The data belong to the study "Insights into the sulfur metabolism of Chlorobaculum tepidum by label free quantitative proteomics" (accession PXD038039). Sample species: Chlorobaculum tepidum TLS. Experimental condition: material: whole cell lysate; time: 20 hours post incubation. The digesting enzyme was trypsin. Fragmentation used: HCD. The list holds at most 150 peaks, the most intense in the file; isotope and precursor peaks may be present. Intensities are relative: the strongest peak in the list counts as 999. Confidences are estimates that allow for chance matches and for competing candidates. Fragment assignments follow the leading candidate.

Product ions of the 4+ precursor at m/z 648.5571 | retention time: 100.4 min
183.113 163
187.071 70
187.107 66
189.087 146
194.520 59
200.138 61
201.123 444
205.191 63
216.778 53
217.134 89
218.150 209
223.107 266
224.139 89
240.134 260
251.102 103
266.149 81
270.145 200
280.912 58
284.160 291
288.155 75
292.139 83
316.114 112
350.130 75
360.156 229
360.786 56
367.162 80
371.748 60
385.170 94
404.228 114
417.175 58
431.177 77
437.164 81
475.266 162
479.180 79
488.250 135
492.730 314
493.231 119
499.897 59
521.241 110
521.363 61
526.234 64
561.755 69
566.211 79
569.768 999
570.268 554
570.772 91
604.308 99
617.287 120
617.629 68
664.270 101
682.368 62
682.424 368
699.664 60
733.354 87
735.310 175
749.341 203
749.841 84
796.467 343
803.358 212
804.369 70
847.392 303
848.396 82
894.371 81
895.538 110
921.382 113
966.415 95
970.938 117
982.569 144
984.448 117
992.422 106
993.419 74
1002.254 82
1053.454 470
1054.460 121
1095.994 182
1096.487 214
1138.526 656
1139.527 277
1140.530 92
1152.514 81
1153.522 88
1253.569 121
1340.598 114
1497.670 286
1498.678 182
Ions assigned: 218.150 is y_2 | 404.228 is y_3 | 475.266 is y_4 | 604.308 is y_5 | 733.354 is y_6 | 847.392 is y_7 | 984.448 is y_8 | 492.730 is y_8(2+) | 521.241 is y_9(2+) | 1138.526 is y_10 | 569.768 is y_10(2+) | 1497.670 is y_13 | 749.341 is y_13(2+) | 499.897 is y_13(3+) | 970.938 is y_17(2+) | 1095.994 is y_19(2+) | 201.123 is b_2 | 200.138 is y_2-18 | 183.113 is b_2-18 | 284.160 is b_3-18 | 187.071 is internal-GE | 187.107 is internal-VS | 189.087 is internal-ST | 223.107 is internal-SY-28 | 251.102 is internal-SY | 270.145 is internal-STV-18 | 288.155 is internal-STV | 292.139 is internal-PGH | 316.114 is internal-GEE | 360.156 is internal-PFD | 417.175 is internal-FDPG | 437.164 is internal-SYGE | 479.180 is internal-YGEE | 488.250 is internal-KPFD | 664.270 is internal-PGHNEE | 493.231 is y_8(2+) isotope | 570.268 is y_10(2+) isotope | 570.772 is y_10(2+) 2nd isotope | 749.841 is y_13(2+) isotope | 848.396 is y_7 isotope | 1096.487 is y_19(2+) isotope | 1139.527 is y_10 isotope | 1140.530 is y_10 2nd isotope | 1498.678 is y_13 isotope
Possible identities:
  LSTVSYGEEKPFDPGHNEEAWAK: very high
Precursor error: +0.7 ppm; Intensity explained: 64%; From protein: Peptidoglycan-associated lipoprotein (pal, Q8KEP8); Location: 139-161; Protein's organism: Chlorobaculum tepidum; Neutral mass: 2590.199 Da; Residues whose order the peaks leave open: L1-S2, T3-V4, S5-Y6, G7-K10, P11-D13, A22-K23
Likely interfering peptide: VDTSVNPLLSPR (2+, m/z 649.36): 682.424 is y_6 | 796.467 is y_7 | 895.538 is y_8 | 982.569 is y_9